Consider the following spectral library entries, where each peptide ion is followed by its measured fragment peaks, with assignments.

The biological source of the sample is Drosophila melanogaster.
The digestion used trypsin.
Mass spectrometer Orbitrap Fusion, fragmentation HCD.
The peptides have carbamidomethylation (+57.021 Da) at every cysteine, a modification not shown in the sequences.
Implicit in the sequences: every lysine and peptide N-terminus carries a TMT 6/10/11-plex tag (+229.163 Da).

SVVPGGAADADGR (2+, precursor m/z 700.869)
112.087 8 R-NH3 immonium
113.071 3
115.087 10
116.071 4
140.082 7
141.102 2
143.118 4
155.081 4 internal PG
157.108 3 y1-H2O
158.092 20 y1-NH3
159.076 3 internal AD-CO
172.108 2
173.092 3
173.149 4
175.119 40 y1
175.125 2
176.159 4
186.152 3
187.071 4 internal AD
188.159 3
198.087 2
212.103 6 internal PGG
212.139 9
215.114 8 y2-NH3
227.958 3
230.150 4
230.170 35 cleaved tag
232.140 100 y2
244.092 4 internal ADG
255.145 68
272.171 21
273.212 2
283.140 9 internal PGGA
288.082 3
289.207 9 a1
299.191 4
302.098 2 internal DAD
309.155 2
313.113 3
315.130 2 internal GAAD
317.202 38 b1
325.198 2
326.182 13
330.141 5 y3-NH3
341.109 5
343.208 80
347.168 2 y3
353.192 2
354.177 6 internal PGGAA
359.119 13 internal DADG
370.265 2
376.275 3
384.152 5
385.135 5
386.259 3
388.275 27 a2
398.259 7 b2-H2O
399.239 2
401.177 3 y4-NH3
402.161 5
415.287 3
416.270 68 b2
418.204 39 y4
423.198 6
430.157 5
441.209 5
451.193 3
458.235 41
469.204 15 internal PGGAAD
487.344 16 a3
515.339 54 b3
516.204 3 y5-NH3
533.231 4 y5
556.236 2
573.262 2
655.267 8
660.842 3
666.284 2
669.413 3 b5
683.310 3
684.295 5
726.436 8 b6
729.317 3
732.326 3 y8
789.347 8 y9
797.474 7 b7
826.366 4
868.390 5 y10-H2O
869.374 7 y10-NH3
886.400 61 y10
983.533 5 b9
985.469 13 y11
1084.535 7 y12
1169.599 7 b11
1171.569 10
1225.584 5
1242.604 15
1243.606 19
1245.614 7
1246.612 13
Probability: 0.99

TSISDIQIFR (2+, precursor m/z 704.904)
110.071 13
112.087 6 R-NH3 immonium
113.071 5
115.087 12
117.066 12
120.081 61 F immonium
136.076 32
155.081 7
158.092 13 y1-NH3
169.134 5
173.128 6
173.149 7
175.119 61 y1
176.160 12
181.097 6
183.149 7
185.056 6
185.128 12
185.165 8
187.144 6
188.159 11
190.097 6
197.128 7
199.071 8
199.108 7
201.123 17
212.103 16
213.086 7
213.159 9
215.138 6
216.098 5
219.112 7
227.066 6
227.960 20
229.166 8
230.077 14
230.169 100 cleaved tag
233.128 7
242.149 8
245.076 7
246.123 8
249.052 5
258.145 8
261.123 5
264.134 34
266.178 6
292.129 19
305.161 10 y2-NH3
315.129 5
316.149 7 internal ISD
322.187 8 y2
331.218 11 b1
341.145 6
343.254 6
370.136 6
376.275 47
385.150 5
418.250 10 b2
456.340 8
489.360 20
522.276 9
523.343 15
547.275 7
557.387 15
563.327 6 y4
594.382 9
602.443 14
605.219 6
606.342 5
614.297 10
618.312 8
632.309 17
651.319 13
665.419 13
673.481 23
676.411 36 y5
688.384 5
694.445 10
711.371 6
733.392 53 b5
758.450 6
764.287 5
764.402 8
778.504 6
846.478 12 b6
873.596 8
878.477 5 y7
887.499 7
892.461 17
974.535 15 b7
1016.537 8
1067.539 7
1078.587 9 y9
1179.625 6
1233.648 7
1250.657 28
1251.656 31
1253.659 14
1254.667 19
1391.684 6
Probability: 0.99

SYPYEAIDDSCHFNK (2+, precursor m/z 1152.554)
110.071 22 H immonium
110.690 5
120.098 4
136.076 10 Y immonium
151.556 4
164.042 4
173.150 5
173.179 4
175.156 6
177.961 4
179.863 4
201.373 5
227.957 12
227.967 7
230.170 100 cleaved tag
233.128 10 internal YP-CO
245.754 4
248.180 5
261.122 6 internal YP
287.191 5
289.207 24 a1
299.191 7
310.257 4
316.199 4
317.202 91 b1
322.761 4
376.257 5
376.275 18 y1
386.865 3
390.166 10 internal PYE
402.735 4
433.773 4
434.260 11
452.270 46 a2
461.202 13 internal PYEA
462.255 11 b2-H2O
462.361 4
480.265 60 b2
490.318 36 y2
495.394 5
594.347 5
637.386 30 y3
712.388 5 a4
740.380 8 b4
774.443 20 y4
785.423 5
841.428 10 a5
869.423 29 b5
893.732 5
934.474 9 y5
940.461 14 b6
941.464 18
1021.505 25 y6
1136.535 13 y7
1137.535 14 y7 isotope
1144.046 12 precursor-NH3++
1169.567 9
1251.559 10 y8
1252.565 20
1283.595 13 b9
1284.599 20
1364.645 5 y9
1365.643 8 y9 isotope
1370.624 5 b10
1372.472 5
1435.682 7 y10
1436.688 11 y10 isotope
1531.654 9
1555.445 5
1565.726 10
1667.710 11 b12
1728.779 5
1825.841 18
1929.821 7
2146.979 7
2239.867 8
2316.818 5
Probability: 0.99

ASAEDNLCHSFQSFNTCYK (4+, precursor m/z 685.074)
110.071 100 H immonium
119.081 10
120.081 86 F immonium
124.087 7
133.043 31 C(cam) immonium
136.075 64 Y immonium
143.118 10
145.097 5
153.066 6
157.097 8
159.091 7
165.054 6
171.077 7
175.107 24
175.119 21
175.156 6
179.092 6
182.081 14
183.149 27
185.092 11
197.103 7 internal HS-CO
197.128 7
198.087 10 internal QS-H2O
203.102 13
207.113 16
211.144 13
216.097 16 internal QS
225.097 17 internal HS
227.961 20
230.169 71 cleaved tag
242.113 25
248.180 20
252.170 6
296.106 8
298.096 6 internal CH
301.206 8 b1
308.135 11
315.259 11
338.679 7
343.253 19
345.213 10
365.238 6
375.272 5
376.275 90 y1
411.243 9
435.276 13
444.281 14
459.276 9 b3
468.265 51
471.260 8
490.323 12
514.776 7
515.801 6
528.302 6
534.845 7
539.339 84 y2
550.312 7
568.780 6
571.366 13
572.367 72
579.296 8
588.319 7 b4
589.802 6
590.794 7
597.310 24
600.392 7
614.286 18 b9++
618.383 12
626.328 5
627.318 6
627.675 7
640.328 11
648.795 19 b10-H2O++
649.296 20 b10-H2O++ isotope
657.800 13 b10++
658.302 34
669.863 5
699.370 30 y3
703.345 31 b5
722.330 11 b11-H2O++
725.879 7
731.835 7
740.347 6
760.370 49
795.366 14 b12++
800.419 12 y4
817.388 39 b6
829.873 9 b13-H2O++
830.374 19 b13-NH3++
873.454 12
919.426 9
930.472 18 b7
970.509 34
1000.496 6
1034.468 7
1063.516 8
1090.501 27 b8
1114.627 5
1142.623 11
1157.542 9
Probability: 0.99